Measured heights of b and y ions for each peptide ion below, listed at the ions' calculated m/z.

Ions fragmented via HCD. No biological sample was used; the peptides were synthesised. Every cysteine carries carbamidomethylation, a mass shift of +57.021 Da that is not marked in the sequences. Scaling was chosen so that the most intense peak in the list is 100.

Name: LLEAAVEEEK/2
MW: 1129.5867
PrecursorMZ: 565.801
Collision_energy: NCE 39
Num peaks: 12
147.113 100 y1
227.175 92 b2
276.155 43 y2
356.218 10 b3
388.195 19 y7^2+
405.198 44 y3
534.241 85 y4
633.309 41 y5
704.346 38 y6
775.383 54 y7
904.426 78 y8
1017.510 17 y9

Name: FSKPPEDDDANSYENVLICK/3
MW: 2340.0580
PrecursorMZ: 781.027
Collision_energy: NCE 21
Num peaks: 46
147.113 16 y1
235.108 7 b2
307.143 100 y2
363.203 24 b3
373.715 2 y6^2+
401.193 1 b7^2+
420.228 62 y3
438.236 6 y7^2+
458.706 2 b8^2+
516.219 15 b9^2+
519.768 14 y8^2+
533.312 64 y4
551.738 15 b10^2+
563.284 12 y9^2+
608.759 32 b11^2+
620.306 21 y10^2+
632.380 16 y5
652.276 28 b12^2+
655.824 6 y11^2+
686.351 4 b6
733.807 10 b13^2+
746.423 52 y6
770.851 1 y13^2+
798.328 14 b14^2+
801.378 3 b7
828.365 1 y14^2+
855.350 14 b15^2+
875.466 81 y7
904.884 24 b16^2+
916.405 6 b8
961.426 20 b17^2+
989.939 23 y17^2+
1017.968 14 b18^2+
1031.432 12 b9
1038.529 52 y8
1053.986 6 y18^2+
1097.502 4 y19^2+
1097.984 7 b19^2+
1102.469 19 b10
1125.561 37 y9
1216.512 13 b11
1239.604 16 y10
1303.544 10 b12
1310.641 2 y11
1425.668 1 y12
1466.607 2 b13

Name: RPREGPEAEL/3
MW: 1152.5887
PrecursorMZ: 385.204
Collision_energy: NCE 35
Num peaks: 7
132.102 69 y1
254.161 14 b2
298.667 9 b5^2+
347.193 8 b6^2+
411.714 100 b7^2+
447.233 16 b8^2+
511.754 11 b9^2+

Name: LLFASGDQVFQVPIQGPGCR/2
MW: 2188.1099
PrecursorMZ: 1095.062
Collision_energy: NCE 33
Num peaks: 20
175.119 4 y1
227.175 16 b2
374.244 7 b3
445.281 4 b4
489.224 8 y4
546.245 21 y5
674.304 12 y6
704.361 3 b7
832.420 6 b8
884.441 100 y8
931.488 6 b9
983.509 20 y9
1111.568 11 y10
1258.636 31 y11
1357.704 8 y12
1485.763 4 y13
1600.790 3 y14
1657.812 4 y15
1744.844 5 y16
1815.881 2 y17

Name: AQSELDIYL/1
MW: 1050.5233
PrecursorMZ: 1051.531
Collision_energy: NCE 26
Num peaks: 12
200.103 15 b2
287.135 7 b3
295.165 8 y2
408.249 1 y3
416.178 20 b4
523.276 1 y4
529.262 25 b5
636.360 4 y5
644.289 100 b6
757.373 86 b7
852.435 3 y7
920.436 37 b8

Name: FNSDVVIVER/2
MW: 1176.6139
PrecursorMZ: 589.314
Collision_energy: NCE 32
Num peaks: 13
175.119 31 y1
262.119 35 b2
304.162 10 y2
349.151 5 b3
403.230 22 y3
464.178 11 b4
516.314 53 y4
563.246 4 b5
615.382 92 y5
714.451 53 y6
829.478 35 y7
916.510 100 y8
1030.553 18 y9